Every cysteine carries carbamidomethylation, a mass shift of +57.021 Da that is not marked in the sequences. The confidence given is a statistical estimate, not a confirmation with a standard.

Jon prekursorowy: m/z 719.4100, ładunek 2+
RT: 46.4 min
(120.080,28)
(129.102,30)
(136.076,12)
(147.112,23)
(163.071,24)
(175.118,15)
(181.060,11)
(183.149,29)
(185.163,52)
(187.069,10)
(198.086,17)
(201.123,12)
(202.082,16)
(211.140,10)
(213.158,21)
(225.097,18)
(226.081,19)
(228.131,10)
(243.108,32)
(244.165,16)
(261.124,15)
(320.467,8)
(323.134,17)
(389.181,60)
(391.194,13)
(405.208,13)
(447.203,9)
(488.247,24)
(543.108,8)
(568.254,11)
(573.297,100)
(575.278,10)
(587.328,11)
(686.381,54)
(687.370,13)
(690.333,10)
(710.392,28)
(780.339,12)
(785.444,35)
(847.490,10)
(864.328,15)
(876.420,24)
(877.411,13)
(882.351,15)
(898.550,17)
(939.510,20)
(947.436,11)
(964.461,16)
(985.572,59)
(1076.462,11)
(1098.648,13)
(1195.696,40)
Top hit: QNPISLVLPANSGK
Estimated probability: 0.99
Lower-ranked matches: n/a
PTMs: none | Formula: C63H108N18O20 | Monoisotopic mass: 1436.7987 Da | Bond coverage: 8 of 13 | Species: Caenorhabditis elegans | Neutral mass: 1436.805 Da | Order not shown by the fragments: Q1-N2, S5-L6, P9-A10, N11-G13
Peak labels:
mz,ion
129.102,y1-H2O
147.112,y1
185.163,internal LV-CO
201.123,internal IS
202.082,internal NS
213.158,internal LV
225.097,b2-H2O
226.081,b2-NH3
243.108,b2
323.134,b3-NH3
405.208,y4
573.297,y6
686.381,y7
710.392,parent-H2O++
785.444,y8
847.490,b8-H2O
985.572,y10
1098.648,y11
1195.696,y12

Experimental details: Source organism: Caenorhabditis elegans. Recorded for this sample: material: embryos; treatment: heat stress (26 °C); extract: GFP-Trap immunoprecipitation. Enzyme: trypsin. For these measurements the instrument was Orbitrap Exploris 480 and fragmentation was done by HCD.